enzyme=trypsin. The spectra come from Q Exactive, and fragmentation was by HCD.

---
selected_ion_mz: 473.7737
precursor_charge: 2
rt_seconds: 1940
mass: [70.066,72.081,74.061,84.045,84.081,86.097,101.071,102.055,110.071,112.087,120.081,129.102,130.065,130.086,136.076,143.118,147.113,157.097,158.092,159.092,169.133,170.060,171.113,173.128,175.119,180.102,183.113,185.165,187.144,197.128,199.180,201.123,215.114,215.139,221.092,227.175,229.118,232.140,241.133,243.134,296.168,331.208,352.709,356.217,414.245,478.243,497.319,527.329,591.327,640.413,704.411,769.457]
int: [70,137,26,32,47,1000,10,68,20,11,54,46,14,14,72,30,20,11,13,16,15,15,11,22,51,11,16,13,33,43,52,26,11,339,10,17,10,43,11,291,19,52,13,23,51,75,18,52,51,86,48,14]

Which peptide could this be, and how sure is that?
LELLM[Oxidation]VGR
Assignment confidence: 0.99

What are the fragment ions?
72.081 -> imm V, 84.045 -> imm E-H2O, 86.097 -> imm L/I, 102.055 -> imm E, 112.087 -> imm R-NH3, 129.102 -> VG-CO internal, 157.097 -> VG internal, 158.092 -> y1-NH3, 175.119 -> y1, 199.180 -> LL-CO internal, 215.114 -> y2-NH3, 215.139 -> a2, 227.175 -> LL internal, 232.140 -> y2, 243.134 -> b2, 296.168 -> y5^2, 331.208 -> y3, 352.709 -> y6^2, 356.217 -> b3, 414.245 -> y4-CH4SO, 478.243 -> y4, 527.329 -> y5-CH4SO, 591.327 -> y5, 640.413 -> y6-CH4SO, 704.411 -> y6, 769.457 -> y7-CH4SO

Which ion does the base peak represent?
Peak m/z 86.097 -> imm L/I: the immonium ion of leucine or isoleucine.